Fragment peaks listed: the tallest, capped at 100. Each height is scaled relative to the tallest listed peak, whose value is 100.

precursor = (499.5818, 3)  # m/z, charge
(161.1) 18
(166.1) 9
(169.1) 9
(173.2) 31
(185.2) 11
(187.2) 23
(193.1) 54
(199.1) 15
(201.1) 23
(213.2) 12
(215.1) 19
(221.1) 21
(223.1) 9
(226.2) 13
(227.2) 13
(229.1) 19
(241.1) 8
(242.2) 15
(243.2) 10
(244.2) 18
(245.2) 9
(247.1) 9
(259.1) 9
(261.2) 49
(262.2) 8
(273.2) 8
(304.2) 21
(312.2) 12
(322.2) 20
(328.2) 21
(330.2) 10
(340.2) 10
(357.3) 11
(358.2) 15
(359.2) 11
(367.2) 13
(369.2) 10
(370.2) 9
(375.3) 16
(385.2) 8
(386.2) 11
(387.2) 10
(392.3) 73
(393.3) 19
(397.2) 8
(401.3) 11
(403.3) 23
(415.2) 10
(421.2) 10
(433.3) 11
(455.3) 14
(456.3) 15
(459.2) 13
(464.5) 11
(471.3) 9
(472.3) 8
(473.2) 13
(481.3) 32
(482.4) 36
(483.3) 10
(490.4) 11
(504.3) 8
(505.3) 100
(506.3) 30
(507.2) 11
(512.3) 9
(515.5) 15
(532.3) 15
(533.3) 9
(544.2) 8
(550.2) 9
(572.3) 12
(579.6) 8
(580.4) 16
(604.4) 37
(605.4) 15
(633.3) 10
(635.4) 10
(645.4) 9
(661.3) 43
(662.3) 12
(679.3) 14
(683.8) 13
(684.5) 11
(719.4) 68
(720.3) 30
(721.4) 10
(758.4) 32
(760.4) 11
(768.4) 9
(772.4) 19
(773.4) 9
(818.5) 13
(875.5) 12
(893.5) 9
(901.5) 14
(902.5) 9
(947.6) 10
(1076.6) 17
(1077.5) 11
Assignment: GYTVEEVDVLMNK
Est. probability: 0.99
Modified residues: none | Calculated monoisotopic mass: 1495.7228 Da | Error: +0.5 ppm | Explained intensity: 41% | Measured neutral mass: 1495.724 Da | Stretches of unproven order: G1-Y2, N12-K13
What each peak is:
505.3	y4
392.3	y3
719.4	y6
193.1	a2
261.2	y2
661.3	b6-H2O
604.4	y5
506.3	y4 M+1
221.1	b2
304.2	b3-H2O
322.2	b3
393.3	y3 M+1
244.2	y2-NH3
1076.6	y9
532.3	b5-H2O
605.4	y5 M+1
679.3	b6
818.5	y7
662.3	b6-H2O M+1
1077.5	y9 M+1
947.6	y8
340.2	b6 2+
421.2	b4
893.5	b8
550.2	b5

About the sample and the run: The sample: organism: enrichment culture (Acetobacterium wieringae and Comamonas sp.); material: cells; medium: H2/bicarbonate minimal medium; treatment: no isoprene; time: 10 days. Digestion of the proteins employed trypsin. MS2 spectra: HCD, acquired on Orbitrap Fusion Lumos. Expect fragment mass errors of up to 0.5 m/z.